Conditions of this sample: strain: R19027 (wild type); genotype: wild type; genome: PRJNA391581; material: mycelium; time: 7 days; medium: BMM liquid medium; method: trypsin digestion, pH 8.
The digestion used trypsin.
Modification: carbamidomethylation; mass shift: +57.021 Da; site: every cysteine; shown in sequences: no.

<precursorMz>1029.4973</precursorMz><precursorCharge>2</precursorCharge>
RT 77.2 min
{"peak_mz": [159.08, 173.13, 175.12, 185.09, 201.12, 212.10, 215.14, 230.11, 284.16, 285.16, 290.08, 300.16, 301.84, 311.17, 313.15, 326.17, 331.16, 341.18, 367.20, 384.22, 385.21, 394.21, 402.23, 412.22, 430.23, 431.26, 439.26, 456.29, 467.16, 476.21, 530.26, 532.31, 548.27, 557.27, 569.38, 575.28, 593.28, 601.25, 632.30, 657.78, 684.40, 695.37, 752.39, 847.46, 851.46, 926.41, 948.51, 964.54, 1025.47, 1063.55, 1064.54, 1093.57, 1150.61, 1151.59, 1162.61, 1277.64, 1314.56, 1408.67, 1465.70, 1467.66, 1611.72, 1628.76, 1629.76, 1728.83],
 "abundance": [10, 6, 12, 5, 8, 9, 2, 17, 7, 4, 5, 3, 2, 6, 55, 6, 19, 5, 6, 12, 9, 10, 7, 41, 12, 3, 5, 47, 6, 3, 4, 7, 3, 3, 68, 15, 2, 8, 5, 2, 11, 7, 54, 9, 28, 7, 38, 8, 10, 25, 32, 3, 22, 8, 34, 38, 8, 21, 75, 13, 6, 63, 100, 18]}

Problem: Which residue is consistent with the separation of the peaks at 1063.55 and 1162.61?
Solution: The interval measures 99.06 and matches valine (V), residue mass 99.07.

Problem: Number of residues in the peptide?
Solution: A total of 19 residues.

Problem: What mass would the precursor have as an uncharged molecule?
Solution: Evaluating 2 × (m/z − 1.00728) gives 2056.980 Da.

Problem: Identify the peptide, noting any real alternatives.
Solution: TGATVYGMDVDTYDLPALR (high, 99%)

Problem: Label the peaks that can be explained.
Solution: 159.08 [b2] | 173.13 [internal TV-CO] | 175.12 [y1] | 201.12 [internal TV] | 212.10 [b3-H2O] | 230.11 [b3] | 313.15 [b4-H2O] | 326.17 [internal DLP] | 331.16 [b4] | 402.23 [a5] | 412.22 [b5-H2O] | 430.23 [b5] | 439.26 [y4-NH3] | 456.29 [y4] | 467.16 [internal YGMD] | 569.38 [y5] | 575.28 [b6-H2O] | 632.30 [b7-H2O] | 684.40 [y6] | 948.51 [y8] | 1063.55 [y9] | 1162.61 [y10] | 1277.64 [y11] | 1408.67 [y12] | 1465.70 [y13] | 1628.76 [y14] | 1629.76 [y14 iso1]

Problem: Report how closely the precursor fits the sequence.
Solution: The m/z should be 1029.4961 in theory, so the error is +1.2 ppm.

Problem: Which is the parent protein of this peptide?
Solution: FAD-binding PCMH-type domain-containing protein (SMACR_08927, A0A8S8ZP09), residues 438 to 456.